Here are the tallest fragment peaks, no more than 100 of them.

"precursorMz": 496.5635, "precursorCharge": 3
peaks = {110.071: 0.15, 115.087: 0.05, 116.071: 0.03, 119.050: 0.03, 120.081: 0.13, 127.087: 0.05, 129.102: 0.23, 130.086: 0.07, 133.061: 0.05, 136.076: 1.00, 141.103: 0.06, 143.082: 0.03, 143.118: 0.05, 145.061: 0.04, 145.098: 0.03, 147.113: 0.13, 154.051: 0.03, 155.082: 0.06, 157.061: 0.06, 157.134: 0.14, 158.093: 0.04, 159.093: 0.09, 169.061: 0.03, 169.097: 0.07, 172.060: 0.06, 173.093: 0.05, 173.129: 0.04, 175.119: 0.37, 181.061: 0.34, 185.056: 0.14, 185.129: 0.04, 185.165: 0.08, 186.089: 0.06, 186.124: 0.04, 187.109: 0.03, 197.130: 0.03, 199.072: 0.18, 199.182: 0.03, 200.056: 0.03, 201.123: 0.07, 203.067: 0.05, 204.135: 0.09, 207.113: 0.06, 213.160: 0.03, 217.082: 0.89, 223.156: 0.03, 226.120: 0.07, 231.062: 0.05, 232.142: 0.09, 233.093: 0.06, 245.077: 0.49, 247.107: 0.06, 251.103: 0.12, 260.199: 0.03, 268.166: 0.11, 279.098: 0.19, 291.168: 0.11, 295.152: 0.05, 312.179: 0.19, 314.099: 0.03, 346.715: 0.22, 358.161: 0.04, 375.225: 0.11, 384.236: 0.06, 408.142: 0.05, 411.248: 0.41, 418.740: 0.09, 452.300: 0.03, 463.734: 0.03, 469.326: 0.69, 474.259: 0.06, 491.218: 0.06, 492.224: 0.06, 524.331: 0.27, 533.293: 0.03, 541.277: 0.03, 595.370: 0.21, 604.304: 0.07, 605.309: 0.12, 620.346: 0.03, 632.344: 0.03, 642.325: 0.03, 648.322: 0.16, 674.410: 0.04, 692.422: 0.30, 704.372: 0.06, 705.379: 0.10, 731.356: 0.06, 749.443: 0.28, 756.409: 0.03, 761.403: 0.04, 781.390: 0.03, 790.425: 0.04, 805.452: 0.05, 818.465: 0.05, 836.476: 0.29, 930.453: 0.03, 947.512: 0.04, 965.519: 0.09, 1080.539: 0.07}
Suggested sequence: DEYDESGPAIVHR (99%)
Chemical formula: C63H94N18O24
Monoisotopic mass: 1486.6688 Da
Error: -0.1 ppm
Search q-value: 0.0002
Neutral mass: 1486.669 Da
Fragment assignments:
m/z 110.07: imm(H)
m/z 127.09: internal GP-CO
m/z 136.08: imm(Y)
m/z 141.10: internal PA-CO
m/z 145.06: internal SG
m/z 155.08: internal GP
m/z 157.13: internal AI-CO
m/z 158.09: y_1-NH3
m/z 169.10: internal PA
m/z 175.12: y_1
m/z 185.13: internal AI
m/z 185.17: internal IV-CO
m/z 213.16: internal IV
m/z 217.08: a_2
m/z 226.12: internal GPA
m/z 245.08: b_2
m/z 251.10: internal YD-CO
m/z 279.10: internal YD
m/z 295.15: y_2-NH3
m/z 312.18: y_2
m/z 346.72: y_6²⁺
m/z 375.23: y_7²⁺
m/z 408.14: b_3
m/z 411.25: y_3
m/z 418.74: y_8²⁺
m/z 474.26: y_9-H2O²⁺
m/z 524.33: y_4
m/z 595.37: y_5
m/z 692.42: y_6
m/z 749.44: y_7
m/z 818.47: y_8-H2O
m/z 836.48: y_8
m/z 947.51: y_9-H2O
m/z 965.52: y_9
m/z 1080.54: y_10

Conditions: The analysed material came from Triticum aestivum. The sample: material: protoplasts; genotype: transient expression of TaSGT1-GFP; treatment: bait TaSGT1-GFP; time: 16 h after transfection; extract: immunoprecipitation eluate. Digestion enzyme: trypsin. Spectra were acquired by HCD fragmentation.